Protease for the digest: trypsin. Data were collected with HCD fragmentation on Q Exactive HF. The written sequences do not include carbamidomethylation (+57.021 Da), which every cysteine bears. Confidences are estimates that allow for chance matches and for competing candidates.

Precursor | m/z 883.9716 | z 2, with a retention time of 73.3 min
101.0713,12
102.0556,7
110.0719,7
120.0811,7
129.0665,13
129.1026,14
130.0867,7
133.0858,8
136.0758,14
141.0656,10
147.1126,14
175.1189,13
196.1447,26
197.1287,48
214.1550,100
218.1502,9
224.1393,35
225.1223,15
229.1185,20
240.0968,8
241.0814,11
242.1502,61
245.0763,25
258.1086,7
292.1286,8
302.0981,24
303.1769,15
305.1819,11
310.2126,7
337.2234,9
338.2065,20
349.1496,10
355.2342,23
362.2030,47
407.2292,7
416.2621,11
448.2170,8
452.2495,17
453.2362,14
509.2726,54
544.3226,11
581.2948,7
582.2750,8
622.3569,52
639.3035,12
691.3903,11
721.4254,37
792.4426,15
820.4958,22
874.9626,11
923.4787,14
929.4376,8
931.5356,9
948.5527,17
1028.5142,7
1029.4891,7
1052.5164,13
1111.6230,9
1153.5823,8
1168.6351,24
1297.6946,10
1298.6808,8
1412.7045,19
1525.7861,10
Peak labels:
147.1126,y1
218.1502,y2
305.1819,y3
362.2030,y4
509.2726,y5
622.3569,y6
721.4254,y7
820.4958,y8
948.5527,y9
1111.6230,y10
1168.6351,y11
1297.6946,y12
1412.7045,y13
1525.7861,y14
242.1502,b2
355.2342,b3
129.1026,y1-H2O
130.0867,y1-NH3
931.5356,y9-NH3
224.1393,b2-H2O
225.1223,b2-NH3
337.2234,b3-H2O
338.2065,b3-NH3
452.2495,b4-H2O
453.2362,b4-NH3
581.2948,b5-H2O
582.2750,b5-NH3
639.3035,b6-NH3
929.4376,b8-H2O
1028.5142,b9-H2O
1029.4891,b9-NH3
101.0713,a1
214.1550,a2
874.9626,precursor-H2O++
229.1185,internal ID
245.0763,internal DE
292.1286,internal YQ
302.0981,internal DEG
349.1496,internal GYQ
448.2170,internal GYQV
102.0556,imm. E
120.0811,imm. F
136.0758,imm. Y
Matches: {"QLIDEGYQVVLFGSAK": "confident, 99%"}
PTMs: none | Monoisotopic mass: 1765.9251 Da | Error: +2.0 ppm | Intensity explained: 76% | Backbone bonds with an ion: 14 of 15 | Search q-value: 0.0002 | Precursor neutral mass: 1765.929 Da | Order not shown by the fragments: Q1-L2